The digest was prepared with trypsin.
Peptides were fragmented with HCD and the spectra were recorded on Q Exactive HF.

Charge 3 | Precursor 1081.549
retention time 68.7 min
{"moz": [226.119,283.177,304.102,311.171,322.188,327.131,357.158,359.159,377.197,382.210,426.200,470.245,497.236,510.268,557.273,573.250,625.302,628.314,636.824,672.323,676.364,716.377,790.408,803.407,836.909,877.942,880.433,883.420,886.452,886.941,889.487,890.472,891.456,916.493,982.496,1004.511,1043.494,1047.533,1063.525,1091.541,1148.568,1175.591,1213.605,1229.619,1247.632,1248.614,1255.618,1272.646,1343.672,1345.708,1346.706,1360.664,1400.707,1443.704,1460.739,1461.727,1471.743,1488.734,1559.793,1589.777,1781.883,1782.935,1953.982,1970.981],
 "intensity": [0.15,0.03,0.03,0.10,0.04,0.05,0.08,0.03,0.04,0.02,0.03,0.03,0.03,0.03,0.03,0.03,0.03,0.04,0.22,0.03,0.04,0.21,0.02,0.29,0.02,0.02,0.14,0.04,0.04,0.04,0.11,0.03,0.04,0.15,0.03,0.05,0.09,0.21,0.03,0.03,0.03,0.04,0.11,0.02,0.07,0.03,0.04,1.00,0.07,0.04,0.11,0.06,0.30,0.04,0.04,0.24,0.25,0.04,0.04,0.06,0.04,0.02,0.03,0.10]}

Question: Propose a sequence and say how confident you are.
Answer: KTTMTLNVN(+0.98)SGVVDPNVAGAPQMLSPLEMAR - 0.95

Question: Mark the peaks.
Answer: 226.119 int(PQ); 311.171 int(PNV); 327.131 int(DPN); 357.158 int(PQM); 359.159 int(VN(+0.98)SG); 377.197 y_3; 382.210 int(PNVA); 426.200 int(VDPN); 470.245 int(PQML); 510.268 int(PNVAGA); 557.273 int(PQMLS); 628.314 y_11-NH3^2; 636.824 y_11^2; 676.364 b_6; 716.377 y_6; 790.408 b_7; 803.407 y_7; 836.909 b_16^2; 877.942 b_17-NH3^2; 886.452 b_17^2; 889.487 b_8; 891.456 y_17^2; 916.493 y_8; 1004.511 b_9; 1047.533 y_9; 1091.541 b_10; 1148.568 b_11; 1175.591 y_10; 1229.619 b_12-H2O; 1247.632 b_12; 1255.618 y_11-NH3; 1272.646 y_11; 1343.672 y_12; 1346.706 b_13; 1400.707 y_13; 1443.704 b_14-H2O; 1461.727 b_14; 1471.743 y_14; 1953.982 b_20-NH3; 1970.981 b_20

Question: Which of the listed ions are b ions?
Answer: b6, b7, b8, b9, b10, b11, b12, b13, b14, b16, b17 and b20.

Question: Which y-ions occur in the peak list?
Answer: y3, y6, y7, y8, y9, y10, y11, y12, y13, y14 and y17.